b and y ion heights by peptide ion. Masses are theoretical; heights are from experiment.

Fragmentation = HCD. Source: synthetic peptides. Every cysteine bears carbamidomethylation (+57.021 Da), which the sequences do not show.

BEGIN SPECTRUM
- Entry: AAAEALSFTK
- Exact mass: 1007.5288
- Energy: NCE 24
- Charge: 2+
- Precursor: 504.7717
|n|mz|height|annotation|
|:---|:---|:---|:---|
|1|866.462|999|y8|
|2|666.382|839|y6|
|3|143.081|659|b2|
|4|795.425|559|y7|
|5|595.345|360|y5|
|6|482.261|350|y4|
|7|433.735|310|y8++|
|8|214.119|300|b3|
|9|343.161|200|b4|
|10|414.198|110|b5|
|11|937.499|90|y9|
|12|395.229|80|y3|
|13|469.253|80|y9++|
|14|248.160|70|y2|
|15|527.282|60|b6|
|16|147.113|50|y1|
|17|398.216|20|y7++|
|18|614.314|10|b7|
END SPECTRUM

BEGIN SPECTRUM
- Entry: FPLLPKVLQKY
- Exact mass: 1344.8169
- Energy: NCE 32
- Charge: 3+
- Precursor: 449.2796
|n|mz|height|annotation|
|:---|:---|:---|:---|
|1|875.535|999|y7|
|2|438.271|769|y7++|
|3|310.176|460|y2|
|4|494.813|410|y8++|
|5|551.319|380|y4|
|6|599.882|320|y10++|
|7|650.387|260|y5|
|8|182.081|240|y1|
|9|245.128|190|b2|
|10|988.619|190|y8|
|11|358.213|130|b3|
|12|778.482|120|y6|
|13|471.297|100|b4|
|14|389.745|50|y6++|
|15|696.444|50|b6|
|16|325.697|40|y5++|
|17|1101.703|40|y9|
|18|276.163|20|y4++|
END SPECTRUM

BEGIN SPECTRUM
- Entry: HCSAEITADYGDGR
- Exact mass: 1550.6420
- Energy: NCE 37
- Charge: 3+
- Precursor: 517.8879
|n|mz|height|annotation|
|:---|:---|:---|:---|
|1|585.209|999|b5|
|2|232.140|809|y2|
|3|567.252|679|y5|
|4|682.279|509|y6|
|5|404.189|400|y4|
|6|298.097|360|b2|
|7|753.316|300|y7|
|8|698.293|290|b6|
|9|456.166|200|b4|
|10|854.364|160|y8|
|11|175.119|100|y1|
|12|347.167|80|y3|
|13|385.129|80|b3|
|14|400.174|60|b7++|
|15|985.404|50|b9|
|16|799.340|40|b7|
|17|284.130|20|y5++|
|18|293.108|20|b5++|
END SPECTRUM

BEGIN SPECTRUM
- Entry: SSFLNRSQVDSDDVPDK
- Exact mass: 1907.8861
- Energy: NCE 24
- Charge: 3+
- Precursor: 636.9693
|n|mz|height|annotation|
|:---|:---|:---|:---|
|1|794.384|999|y14++|
|2|867.918|958|y15++|
|3|737.842|795|y13++|
|4|890.374|449|y8|
|5|359.193|367|y3|
|6|175.071|245|b2|
|7|775.347|245|y7|
|8|989.442|184|y9|
|9|322.140|163|b3|
|10|573.288|143|y5|
|11|920.458|143|b8|
|12|458.261|122|y4|
|13|460.733|122|b8++|
|14|680.821|102|y12++|
|15|911.434|102|y16++|
|16|510.267|82|b9++|
|17|688.315|82|y6|
|18|435.224|61|b4|
|19|567.781|61|b10++|
|20|726.323|61|b13++|
|21|147.113|41|y1|
|22|495.225|41|y9++|
|23|705.368|41|b6|
|24|792.400|41|b7|
|25|1019.527|41|b9|
|26|445.691|20|y8++|
|27|775.858|20|b14++|
END SPECTRUM

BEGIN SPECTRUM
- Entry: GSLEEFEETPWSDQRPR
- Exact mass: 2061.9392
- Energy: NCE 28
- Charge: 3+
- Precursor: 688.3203
|n|mz|height|annotation|
|:---|:---|:---|:---|
|1|838.887|999|y13++|
|2|774.365|879|y12++|
|3|903.408|749|y14++|
|4|700.831|440|y11++|
|5|636.310|280|y10++|
|6|521.265|180|y8++|
|7|556.331|170|y4|
|8|571.789|170|y9++|
|9|959.950|110|y15++|
|10|387.187|80|b4|
|11|258.145|60|b3|
|12|278.669|50|y4++|
|13|516.230|40|b5|
|14|145.061|30|b2|
|15|272.172|30|y2|
|16|175.119|10|y1|
END SPECTRUM

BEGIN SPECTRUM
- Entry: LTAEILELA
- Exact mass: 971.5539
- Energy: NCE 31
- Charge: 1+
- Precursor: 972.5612
|n|mz|height|annotation|
|:---|:---|:---|:---|
|1|415.219|999|b4|
|2|528.303|639|b5|
|3|770.429|210|b7|
|4|641.387|180|b6|
|5|215.139|80|b2|
|6|286.176|70|b3|
|7|203.139|50|y2|
END SPECTRUM

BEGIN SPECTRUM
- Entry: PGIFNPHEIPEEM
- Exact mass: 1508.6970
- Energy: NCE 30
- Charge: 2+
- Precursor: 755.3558
|n|mz|height|annotation|
|:---|:---|:---|:---|
|1|505.196|999|y4|
|2|1005.515|939|b9|
|3|155.081|589|b2|
|4|892.431|559|b8|
|5|268.166|440|b3|
|6|446.719|250|b8++|
|7|150.058|220|y1|
|8|503.261|190|b9++|
|9|529.277|150|b5|
|10|279.101|130|y2|
|11|616.309|130|b11++|
|12|680.830|120|b12++|
|13|1231.611|90|b11|
|14|981.435|80|y8|
|15|408.144|60|y3|
|16|618.280|60|y5|
|17|382.198|50|b7++|
|18|415.234|50|b4|
|19|884.382|50|y7|
|20|551.788|40|b10++|
|21|1412.651|40|y12|
|22|1360.653|30|b12|
END SPECTRUM

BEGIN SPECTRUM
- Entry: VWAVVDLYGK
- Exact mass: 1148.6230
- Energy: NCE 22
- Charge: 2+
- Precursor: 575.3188
|n|mz|height|annotation|
|:---|:---|:---|:---|
|1|864.483|999|y8|
|2|286.155|749|b2|
|3|357.192|250|b3|
|4|694.377|230|y6|
|5|793.445|230|y7|
|6|525.785|160|y9++|
|7|456.261|90|b4|
|8|595.309|70|y5|
|9|1050.562|60|y9|
|10|204.134|30|y2|
|11|367.198|30|y3|
|12|480.282|30|y4|
|13|555.329|20|b5|
END SPECTRUM

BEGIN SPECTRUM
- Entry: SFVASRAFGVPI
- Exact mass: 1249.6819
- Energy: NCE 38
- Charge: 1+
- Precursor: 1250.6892
|n|mz|height|annotation|
|:---|:---|:---|:---|
|1|235.108|999|b2|
|2|334.176|859|b3|
|3|229.155|470|y2|
|4|648.346|430|b6|
|5|405.213|310|b4|
|6|923.473|210|b9|
|7|1022.542|170|b10|
|8|492.245|110|b5|
|9|1119.595|80|b11|
|10|719.383|70|b7|
|11|866.452|50|b8|
END SPECTRUM

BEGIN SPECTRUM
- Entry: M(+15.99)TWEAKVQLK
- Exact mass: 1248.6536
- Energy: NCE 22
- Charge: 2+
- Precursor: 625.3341
|n|mz|height|annotation|
|:---|:---|:---|:---|
|1|1001.578|999|y8|
|2|815.499|949|y7|
|3|686.456|929|y6|
|4|249.090|899|b2|
|5|501.293|839|y8++|
|6|147.113|599|y1|
|7|1103.555|529|b9|
|8|435.170|519|b3|
|9|487.324|509|y4|
|10|260.197|500|y2|
|11|564.212|460|b4|
|12|615.419|450|y5|
|13|388.255|400|y3|
|14|990.471|400|b8|
|15|635.249|310|b5|
|16|552.281|280|b9++|
|17|862.413|270|b7|
|18|495.739|150|b8++|
|19|551.816|130|y9++|
|20|763.344|130|b6|
|21|1102.625|130|y9|
END SPECTRUM

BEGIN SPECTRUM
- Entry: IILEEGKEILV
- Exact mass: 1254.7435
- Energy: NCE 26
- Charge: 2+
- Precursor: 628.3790
|n|mz|height|annotation|
|:---|:---|:---|:---|
|1|1029.583|999|y9|
|2|1025.588|969|b9|
|3|912.504|899|b8|
|4|227.175|819|b2|
|5|231.170|380|y2|
|6|916.499|370|y8|
|7|787.456|280|y7|
|8|1138.672|210|b10|
|9|658.413|180|y6|
|10|118.086|150|y1|
|11|340.259|130|b3|
|12|456.755|110|b8++|
|13|515.295|90|y9++|
|14|513.297|80|b9++|
|15|469.302|70|b4|
|16|598.345|60|b5|
|17|1142.667|60|y10|
|18|783.461|40|b7|
|19|569.840|30|b10++|
|20|571.837|20|y10++|
|21|601.392|20|y5|
|22|344.254|10|y3|
|23|655.366|10|b6|
END SPECTRUM